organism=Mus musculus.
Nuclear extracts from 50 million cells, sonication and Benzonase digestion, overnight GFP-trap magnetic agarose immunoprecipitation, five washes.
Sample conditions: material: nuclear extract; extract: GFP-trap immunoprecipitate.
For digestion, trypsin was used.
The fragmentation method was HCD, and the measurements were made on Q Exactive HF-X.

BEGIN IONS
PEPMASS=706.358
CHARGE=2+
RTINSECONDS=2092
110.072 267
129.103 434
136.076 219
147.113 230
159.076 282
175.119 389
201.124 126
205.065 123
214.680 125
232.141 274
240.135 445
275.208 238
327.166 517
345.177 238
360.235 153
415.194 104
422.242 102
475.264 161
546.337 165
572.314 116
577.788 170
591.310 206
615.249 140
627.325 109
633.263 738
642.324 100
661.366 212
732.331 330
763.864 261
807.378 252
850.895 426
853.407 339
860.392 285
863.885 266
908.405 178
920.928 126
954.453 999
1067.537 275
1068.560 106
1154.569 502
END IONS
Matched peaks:
147.11 y1 +K
275.21 y2 +K
591.31 y5 +NSD
853.41 y7 +FD
954.45 y8 +T
1067.54 y9 +I
1154.57 y10 +S
577.79 y10(2+)
627.33 y11(2+) +V
159.08 b2 +AS
345.18 b4 +VS
129.10 y1-H2O
240.14 b3-H2O
327.17 b4-H2O
201.12 SI internal
Candidate: ASVSITFDNSDKK, 0.99
Modifications: none | Elemental formula: C60H98N16O23 | Theoretical neutral mass: 1410.6991 Da | Intensity explained: 48% | Cleavages seen: 8 of 12 | Residues the ladder does not order: A1-S2, F7-D8, N9-D11